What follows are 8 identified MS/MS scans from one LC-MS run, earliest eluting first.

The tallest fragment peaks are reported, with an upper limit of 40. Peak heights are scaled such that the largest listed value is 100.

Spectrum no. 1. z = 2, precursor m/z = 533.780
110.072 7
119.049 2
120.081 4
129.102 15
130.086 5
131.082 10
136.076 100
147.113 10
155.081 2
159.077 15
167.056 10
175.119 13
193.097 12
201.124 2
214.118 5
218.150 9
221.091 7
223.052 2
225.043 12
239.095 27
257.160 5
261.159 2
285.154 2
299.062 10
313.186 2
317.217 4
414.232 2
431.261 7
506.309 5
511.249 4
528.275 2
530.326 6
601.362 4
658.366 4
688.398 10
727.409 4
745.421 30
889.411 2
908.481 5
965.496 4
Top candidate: TGYGSAVNVAK
Conf.: 99%
Mods: none
Calculated monoisotopic mass: 1065.5455 Da
Residues the ladder does not order: none
Peak identities: 129.102 is y1-H2O; 130.086 is y1-NH3; 131.082 is a2; 136.076 is immonium Y; 147.113 is y1; 159.077 is b2; 193.097 is GY-CO internal; 201.124 is y2-NH3; 214.118 is VN internal; 218.150 is y2; 221.091 is GY internal; 285.154 is AVN internal; 313.186 is VNV internal; 317.217 is y3; 414.232 is y4-NH3; 431.261 is y4; 530.326 is y5; 601.362 is y6; 688.398 is y7; 727.409 is y8-H2O; 745.421 is y8; 908.481 is y9; 965.496 is y10

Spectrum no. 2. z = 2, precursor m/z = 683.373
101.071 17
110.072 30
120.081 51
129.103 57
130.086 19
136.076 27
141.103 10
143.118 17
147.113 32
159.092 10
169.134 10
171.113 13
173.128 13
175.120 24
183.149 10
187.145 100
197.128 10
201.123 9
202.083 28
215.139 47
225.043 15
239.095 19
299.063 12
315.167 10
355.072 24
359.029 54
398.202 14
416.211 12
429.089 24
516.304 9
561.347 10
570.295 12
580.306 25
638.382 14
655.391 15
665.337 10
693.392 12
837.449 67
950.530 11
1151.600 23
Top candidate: TLSNIGSIGGTFAK
Conf.: 90%
Mods: none
Calculated monoisotopic mass: 1364.7300 Da
From protein: Lipoamide acyltransferase component of branched-chain alpha-keto acid dehydrogenase complex, mitochondrial (DBT, P11182)
Protein's organism: Homo sapiens
Residues the ladder does not order: T1-L2, S3-N4, G6-S7, G9-A13
Peak identities: 120.081 is immonium F; 129.103 is y1-H2O; 130.086 is y1-NH3; 143.118 is IG-CO internal; 147.113 is y1; 171.113 is IG internal; 187.145 is a2; 197.128 is b2-H2O; 201.123 is y2-NH3; 202.083 is SN internal; 215.139 is b2; 315.167 is LSN internal; 398.202 is b4-H2O; 416.211 is b4; 580.306 is y6; 693.392 is y7; 837.449 is y9; 950.530 is y10; 1151.600 is y12

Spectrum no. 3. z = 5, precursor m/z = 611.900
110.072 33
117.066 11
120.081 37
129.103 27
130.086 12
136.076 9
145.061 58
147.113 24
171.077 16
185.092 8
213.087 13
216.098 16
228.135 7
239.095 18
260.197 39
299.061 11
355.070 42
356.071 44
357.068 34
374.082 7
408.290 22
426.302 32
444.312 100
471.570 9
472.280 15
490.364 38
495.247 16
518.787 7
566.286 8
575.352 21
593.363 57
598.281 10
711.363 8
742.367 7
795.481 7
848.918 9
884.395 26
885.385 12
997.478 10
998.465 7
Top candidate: SGAPDGTLNIIHGQHEAVNFIC[+57.0215]DHPDIK
Conf.: 90%
Mods: carbamidomethylation on C22
Calculated monoisotopic mass: 3054.4618 Da
From protein: Methylmalonate-semialdehyde/malonate-semialdehyde dehydrogenase [acylating], mitochondrial (ALDH6A1, Q02252)
Protein's organism: Homo sapiens
Residues the ladder does not order: S1-G2, P4-F20, C22-H24, P25-D26
Peak identities: 110.072 is immonium H; 117.066 is a2; 120.081 is immonium F; 129.103 is y1-H2O; 130.086 is y1-NH3; 145.061 is b2; 147.113 is y1; 216.098 is b3; 260.197 is y2; 472.280 is y4; 598.281 is PDGTLN internal; 884.395 is y7; 997.478 is y8

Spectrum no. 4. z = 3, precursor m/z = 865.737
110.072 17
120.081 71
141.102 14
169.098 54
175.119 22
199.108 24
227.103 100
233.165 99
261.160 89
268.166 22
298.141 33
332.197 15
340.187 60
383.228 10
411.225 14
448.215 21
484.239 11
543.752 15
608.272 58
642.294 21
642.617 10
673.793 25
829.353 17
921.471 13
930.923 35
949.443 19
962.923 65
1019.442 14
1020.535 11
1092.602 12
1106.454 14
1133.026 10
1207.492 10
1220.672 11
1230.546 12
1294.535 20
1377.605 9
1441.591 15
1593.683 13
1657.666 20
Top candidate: FLAPELPAVSEFSTSETM[+15.9949]GHSADR
Conf.: 90%
Mods: oxidation on M18
Calculated monoisotopic mass: 2594.1959 Da
From protein: Trifunctional enzyme subunit beta, mitochondrial (HADHB, P55084)
Protein's organism: Homo sapiens
Residues the ladder does not order: F1-L2, P4-L6, P7-V9, S10-E11, S15-M18, G19-H20, S21-D23
Peak identities: 110.072 is immonium H; 120.081 is immonium F; 141.102 is AP-CO internal; 169.098 is AP internal; 175.119 is y1; 199.108 is PE-CO internal; 227.103 is PE internal; 233.165 is a2; 261.160 is b2; 268.166 is PAV internal; 298.141 is APE internal; 332.197 is b3; 340.187 is PEL internal; 411.225 is LAPE internal; 448.215 is y4; 484.239 is PAVSE internal; 642.294 is y6; 930.923 is y18-CH4SO 2+; 962.923 is y18 2+; 1106.454 is y10; 1207.492 is y11; 1294.535 is y12; 1377.605 is y13-CH4SO; 1441.591 is y13; 1593.683 is y15-CH4SO; 1657.666 is y15

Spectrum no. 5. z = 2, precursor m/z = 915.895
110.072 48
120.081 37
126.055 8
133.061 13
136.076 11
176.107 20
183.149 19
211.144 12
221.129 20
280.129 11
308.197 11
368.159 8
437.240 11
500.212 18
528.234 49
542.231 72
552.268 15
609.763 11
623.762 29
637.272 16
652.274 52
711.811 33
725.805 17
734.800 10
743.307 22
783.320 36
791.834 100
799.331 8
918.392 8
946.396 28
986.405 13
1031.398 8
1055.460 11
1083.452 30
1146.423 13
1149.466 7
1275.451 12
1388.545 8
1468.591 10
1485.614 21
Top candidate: FTPPLEDSC[+57.0215]FHYGFN
Conf.: 99%
Mods: carbamidomethylation on C9
Calculated monoisotopic mass: 1829.7719 Da
From protein: Epoxide hydrolase 1 (EPHX1, P07099)
Protein's organism: Homo sapiens
Residues the ladder does not order: F1-T2, S8-F10, Y12-G13
Peak identities: 110.072 is immonium H; 120.081 is immonium F; 133.061 is y1; 136.076 is immonium Y; 183.149 is PL-CO internal; 211.144 is PL internal; 221.129 is a2; 280.129 is y2; 308.197 is PPL internal; 368.159 is YGF internal; 437.240 is PPLE internal; 500.212 is y4; 552.268 is PPLED internal; 637.272 is y5; 734.800 is y12-NH3 2+; 743.307 is y12 2+; 783.320 is y13-NH3 2+; 791.834 is y13 2+; 1031.398 is y8; 1146.423 is y9; 1275.451 is y10; 1388.545 is y11; 1468.591 is y12-NH3; 1485.614 is y12

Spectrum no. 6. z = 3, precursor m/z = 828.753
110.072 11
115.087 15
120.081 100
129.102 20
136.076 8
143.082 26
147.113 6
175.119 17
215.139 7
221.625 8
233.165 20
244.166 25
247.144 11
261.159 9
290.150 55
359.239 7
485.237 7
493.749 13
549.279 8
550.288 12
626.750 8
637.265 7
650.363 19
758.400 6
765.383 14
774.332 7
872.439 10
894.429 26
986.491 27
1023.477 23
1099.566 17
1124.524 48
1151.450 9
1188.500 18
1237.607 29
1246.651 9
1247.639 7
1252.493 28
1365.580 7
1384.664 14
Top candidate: KSVNESLNNLFITEEDYQALR selected as M+1
Conf.: 90%
Mods: none
Calculated monoisotopic mass: 2482.2340 Da
From protein: Clathrin heavy chain 1 (CLTC, Q00610)
Protein's organism: Homo sapiens
Residues the ladder does not order: K1-L7, Y17-Q18, A19-L20
Peak identities: 120.081 is immonium F; 136.076 is immonium Y; 175.119 is y1; 215.139 is IT internal; 233.165 is LF-CO internal; 261.159 is LF internal; 359.239 is y3; 485.237 is b9-NH3 2+; 493.749 is b9 2+; 550.288 is b10 2+; 650.363 is y5; 758.400 is b7; 765.383 is y6; 872.439 is b8; 894.429 is y7; 986.491 is b9; 1023.477 is y8; 1099.566 is b10; 1124.524 is y9; 1237.607 is y10; 1246.651 is b11; 1384.664 is y11

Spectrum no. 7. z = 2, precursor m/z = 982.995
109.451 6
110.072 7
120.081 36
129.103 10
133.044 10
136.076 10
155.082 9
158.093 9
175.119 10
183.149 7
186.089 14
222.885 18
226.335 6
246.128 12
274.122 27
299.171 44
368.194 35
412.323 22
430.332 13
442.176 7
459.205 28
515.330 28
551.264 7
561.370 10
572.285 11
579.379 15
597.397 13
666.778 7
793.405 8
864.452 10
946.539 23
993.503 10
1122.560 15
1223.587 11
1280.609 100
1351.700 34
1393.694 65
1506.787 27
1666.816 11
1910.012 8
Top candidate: NALC[+57.0215]IIGTEEAYDIINR
Conf.: 99%
Mods: carbamidomethylation on C4
Calculated monoisotopic mass: 1963.9673 Da
From protein: Protein farnesyltransferase subunit beta (FNTB, P49356)
Protein's organism: Homo sapiens
Residues the ladder does not order: N1-A2, Y12-D13, I14-N16
Peak identities: 133.044 is immonium C(cam); 136.076 is immonium Y; 158.093 is a2; 175.119 is y1; 186.089 is b2; 246.128 is LC[+57.0215]-CO internal; 274.122 is LC[+57.0215] internal; 299.171 is b3; 442.176 is b4-NH3; 459.205 is b4; 515.330 is y4; 572.285 is b5; 793.405 is y6; 864.452 is y7; 993.503 is y8; 1122.560 is y9; 1223.587 is y10; 1280.609 is y11; 1393.694 is y12; 1506.787 is y13; 1666.816 is y14

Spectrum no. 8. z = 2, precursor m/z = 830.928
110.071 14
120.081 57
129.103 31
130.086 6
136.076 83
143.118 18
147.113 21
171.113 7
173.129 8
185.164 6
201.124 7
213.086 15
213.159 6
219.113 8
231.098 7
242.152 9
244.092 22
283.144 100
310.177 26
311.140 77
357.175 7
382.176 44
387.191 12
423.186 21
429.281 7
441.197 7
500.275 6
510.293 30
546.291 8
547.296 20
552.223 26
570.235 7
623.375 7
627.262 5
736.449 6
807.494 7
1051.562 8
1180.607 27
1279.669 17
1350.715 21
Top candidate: YFAVEDEALLSIYK
Conf.: 99%
Mods: none
Calculated monoisotopic mass: 1659.8396 Da
From protein: BOS complex subunit NCLN (NCLN, Q969V3)
Protein's organism: Homo sapiens
Residues the ladder does not order: Y1-F2, D6-E7, S11-I12
Peak identities: 120.081 is immonium F; 129.103 is y1-H2O; 130.086 is y1-NH3; 136.076 is immonium Y; 143.118 is AV-CO internal; 147.113 is y1; 171.113 is AV internal; 173.129 is LS-CO internal; 201.124 is LS internal; 219.113 is FA internal; 283.144 is a2; 310.177 is y2; 311.140 is b2; 382.176 is b3; 510.293 is y4; 623.375 is y5; 736.449 is y6; 807.494 is y7; 1051.562 is y9; 1180.607 is y10; 1279.669 is y11; 1350.715 is y12

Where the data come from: Taxonomy: Homo sapiens. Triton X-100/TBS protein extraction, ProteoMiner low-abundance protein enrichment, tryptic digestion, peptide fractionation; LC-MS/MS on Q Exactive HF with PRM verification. Recorded for this sample: material: liver tissue; method: LC-MS/MS, Q Exactive HF. Fragmented by HCD.